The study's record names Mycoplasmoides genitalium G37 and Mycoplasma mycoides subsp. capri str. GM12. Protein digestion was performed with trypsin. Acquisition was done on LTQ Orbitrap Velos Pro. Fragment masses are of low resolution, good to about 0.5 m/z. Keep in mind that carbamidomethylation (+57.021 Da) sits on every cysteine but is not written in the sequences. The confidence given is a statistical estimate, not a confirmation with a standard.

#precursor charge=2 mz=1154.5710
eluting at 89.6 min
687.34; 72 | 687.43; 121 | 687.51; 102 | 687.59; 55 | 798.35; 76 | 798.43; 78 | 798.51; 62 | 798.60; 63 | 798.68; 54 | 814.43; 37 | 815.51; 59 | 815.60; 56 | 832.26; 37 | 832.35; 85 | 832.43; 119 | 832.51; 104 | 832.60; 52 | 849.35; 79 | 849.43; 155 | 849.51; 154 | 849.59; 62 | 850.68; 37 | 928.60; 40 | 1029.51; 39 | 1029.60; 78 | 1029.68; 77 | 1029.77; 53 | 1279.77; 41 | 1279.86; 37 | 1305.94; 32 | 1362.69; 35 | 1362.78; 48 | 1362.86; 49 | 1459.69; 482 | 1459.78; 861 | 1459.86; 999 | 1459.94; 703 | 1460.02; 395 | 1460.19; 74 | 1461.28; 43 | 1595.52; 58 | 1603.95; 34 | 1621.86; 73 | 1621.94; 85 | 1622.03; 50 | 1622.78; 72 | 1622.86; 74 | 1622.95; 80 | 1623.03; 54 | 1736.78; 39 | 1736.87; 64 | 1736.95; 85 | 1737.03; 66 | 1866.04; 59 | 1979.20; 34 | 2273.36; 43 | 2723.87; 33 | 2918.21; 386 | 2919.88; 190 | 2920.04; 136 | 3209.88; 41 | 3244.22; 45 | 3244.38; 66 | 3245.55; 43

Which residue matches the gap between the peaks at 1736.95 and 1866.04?
The match is glutamate (E): gap 129.09, residue mass 129.04.

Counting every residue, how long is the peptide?
Its length is 21 residues.

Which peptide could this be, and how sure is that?
TDLIENYPGFETIQGPDLASK
Conf.: near certain

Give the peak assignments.
y7 at 687.43, y8-NH3 at 798.43, y8 at 815.51, b7-NH3 at 832.43, b7 at 849.43, y10 at 1029.60, b11 at 1279.77, y12 at 1305.94, y14 at 1459.86, b14-H2O at 1603.95, b14 at 1621.94, y15 at 1623.03, y16 at 1736.95, y17 at 1866.04, y18 at 1979.20

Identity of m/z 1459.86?
The signal at m/z 1459.86 is annotated y14: the last 14 residues (PGFETIQGPDLASK), charge 1+.